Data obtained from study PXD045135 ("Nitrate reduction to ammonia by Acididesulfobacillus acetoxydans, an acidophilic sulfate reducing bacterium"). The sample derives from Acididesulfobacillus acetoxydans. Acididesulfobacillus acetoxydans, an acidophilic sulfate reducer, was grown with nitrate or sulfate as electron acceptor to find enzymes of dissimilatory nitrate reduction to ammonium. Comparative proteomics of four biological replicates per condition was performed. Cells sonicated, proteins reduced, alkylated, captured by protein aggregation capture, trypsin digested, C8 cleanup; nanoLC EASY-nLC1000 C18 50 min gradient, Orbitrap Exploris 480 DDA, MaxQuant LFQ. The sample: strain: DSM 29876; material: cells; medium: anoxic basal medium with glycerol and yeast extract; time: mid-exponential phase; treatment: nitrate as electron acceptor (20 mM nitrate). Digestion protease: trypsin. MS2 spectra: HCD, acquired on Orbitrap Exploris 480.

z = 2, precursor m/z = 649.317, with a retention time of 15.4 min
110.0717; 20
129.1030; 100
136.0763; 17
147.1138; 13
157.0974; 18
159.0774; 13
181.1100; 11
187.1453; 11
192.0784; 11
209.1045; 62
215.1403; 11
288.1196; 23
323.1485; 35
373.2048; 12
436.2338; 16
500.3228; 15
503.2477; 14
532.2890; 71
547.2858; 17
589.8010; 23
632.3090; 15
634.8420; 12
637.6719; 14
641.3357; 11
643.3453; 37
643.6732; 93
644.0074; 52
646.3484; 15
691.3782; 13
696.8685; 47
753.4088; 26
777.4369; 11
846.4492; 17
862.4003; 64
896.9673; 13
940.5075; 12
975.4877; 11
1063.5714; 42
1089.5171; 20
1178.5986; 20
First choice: AHNIPDFGPDSK
Reliability: 90%
Bond coverage: 5 of 11 | Species: Acididesulfobacillus acetoxydans
Peak labels:
129.1030  y1-H2O
862.4003  y8
209.1045  b2
323.1485  b3
110.0717  imm H
436.2338  b4
632.3090  y6-H2O
503.2477  y5
147.1138  y1
181.1100  a2
975.4877  y9